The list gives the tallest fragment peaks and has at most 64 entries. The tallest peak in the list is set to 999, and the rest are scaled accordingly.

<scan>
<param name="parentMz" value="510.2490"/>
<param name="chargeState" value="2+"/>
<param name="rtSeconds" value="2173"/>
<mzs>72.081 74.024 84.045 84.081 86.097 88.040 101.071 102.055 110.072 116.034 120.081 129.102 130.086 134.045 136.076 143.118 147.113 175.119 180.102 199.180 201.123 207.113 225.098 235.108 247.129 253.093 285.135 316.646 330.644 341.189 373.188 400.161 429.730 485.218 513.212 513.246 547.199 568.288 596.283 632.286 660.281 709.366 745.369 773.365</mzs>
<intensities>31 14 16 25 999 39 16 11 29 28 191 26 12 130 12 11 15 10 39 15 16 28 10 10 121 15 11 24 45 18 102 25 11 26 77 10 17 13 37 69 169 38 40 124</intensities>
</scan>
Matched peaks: 134.045 -> y1 +D, 247.129 -> y2 +L, 513.212 -> b4, 660.281 -> b5 +F, 330.644 -> b5++, 773.365 -> b6 +I, 116.034 -> y1-H2O, 596.283 -> b5-CH4SO, 709.366 -> b6-CH4SO, 485.218 -> a4, 632.286 -> a5, 745.369 -> a6, 225.098 -> int DH-CO, 253.093 -> int DH, 285.135 -> int HF, 400.161 -> int DHF, 513.246 -> int DHFI, 547.199 -> int M[Oxidation]DHF, 86.097 -> immonium L/I, 88.040 -> immonium D, 110.072 -> immonium H, 120.081 -> immonium F
Candidate sequences: {"LM[Oxidation]DHFILD": "very likely"}
Modifications: oxidation on M2; Theoretical neutral mass: 1018.4794 Da; Protein's organism: Acetivibrio thermocellus; Measured neutral mass: 1018.483 Da; Stretches of unproven order: L1-H4

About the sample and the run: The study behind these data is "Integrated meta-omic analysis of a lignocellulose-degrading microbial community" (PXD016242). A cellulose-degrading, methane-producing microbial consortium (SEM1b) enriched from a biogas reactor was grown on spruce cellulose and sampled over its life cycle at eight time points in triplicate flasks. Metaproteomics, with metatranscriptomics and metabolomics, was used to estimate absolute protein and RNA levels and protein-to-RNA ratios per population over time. Conditions of this sample: organism: SEM1b microbial consortium (Ruminiclostridium thermocellum, Coprothermobacter proteolyticus, Methanothermobacter thermautotrophicus and others); material: cells from culture; medium: spruce cellulose medium; time: 23 h. The digesting enzyme was trypsin. The fragmentation method was HCD, and the measurements were made on Q Exactive.